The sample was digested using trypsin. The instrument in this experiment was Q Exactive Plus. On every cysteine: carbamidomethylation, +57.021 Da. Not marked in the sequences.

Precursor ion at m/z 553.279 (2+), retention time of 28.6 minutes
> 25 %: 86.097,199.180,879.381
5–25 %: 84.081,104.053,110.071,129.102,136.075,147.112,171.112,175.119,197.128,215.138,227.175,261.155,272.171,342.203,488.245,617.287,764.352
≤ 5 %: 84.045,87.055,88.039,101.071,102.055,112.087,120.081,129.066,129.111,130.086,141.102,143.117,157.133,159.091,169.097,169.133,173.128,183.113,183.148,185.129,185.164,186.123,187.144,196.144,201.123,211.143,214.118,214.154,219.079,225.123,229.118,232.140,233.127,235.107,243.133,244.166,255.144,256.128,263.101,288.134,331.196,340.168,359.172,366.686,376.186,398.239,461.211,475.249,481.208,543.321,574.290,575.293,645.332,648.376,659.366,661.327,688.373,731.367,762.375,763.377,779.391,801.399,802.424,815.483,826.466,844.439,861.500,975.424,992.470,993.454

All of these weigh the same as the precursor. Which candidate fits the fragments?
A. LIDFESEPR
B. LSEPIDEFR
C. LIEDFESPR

Answer A: LIDFESEPR. b and y ion matches: 9 for A, 4 for B and 6 for C.

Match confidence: 0.99
Annotation:
imm(E-H2O)	84.045
imm(L/I)	86.097
imm(D)	88.039
imm(E)	102.055
imm(R-NH3)	112.087
imm(F)	120.081
y1	175.119
a2	199.180
ID-CO internal	201.123
b2	227.175
ID internal	229.118
DF-CO internal	235.107
y2-NH3	255.144
DF internal	263.101
y2	272.171
b3	342.203
IDF internal	376.186
y4	488.245
y5	617.287
y6	764.352
y7	879.381
y8	992.470